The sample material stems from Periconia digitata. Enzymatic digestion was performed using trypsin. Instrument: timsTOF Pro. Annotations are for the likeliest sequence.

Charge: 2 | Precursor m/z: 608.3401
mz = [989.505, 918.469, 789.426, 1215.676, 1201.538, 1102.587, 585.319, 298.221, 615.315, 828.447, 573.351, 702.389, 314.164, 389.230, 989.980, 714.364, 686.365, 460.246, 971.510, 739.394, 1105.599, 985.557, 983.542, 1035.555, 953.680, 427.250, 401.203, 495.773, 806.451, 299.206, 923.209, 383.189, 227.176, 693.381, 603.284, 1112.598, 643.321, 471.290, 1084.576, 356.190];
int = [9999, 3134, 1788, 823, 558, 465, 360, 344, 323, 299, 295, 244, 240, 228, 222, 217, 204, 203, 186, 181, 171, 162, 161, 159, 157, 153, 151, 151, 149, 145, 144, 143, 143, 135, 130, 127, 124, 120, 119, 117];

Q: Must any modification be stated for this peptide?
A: Negative.

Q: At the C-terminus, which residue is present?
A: K, that is, lysine.

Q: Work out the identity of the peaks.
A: 989.505 = y9 | 918.469 = y8 | 789.426 = y7 | 1215.676 = prec | 1102.587 = y10 | 573.351 = y5 | 702.389 = y6 | 427.250 = b4 | 227.176 = b2 | 643.321 = b6 | 1084.576 = y10-H2O

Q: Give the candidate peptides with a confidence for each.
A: LIAESELALEK (99%)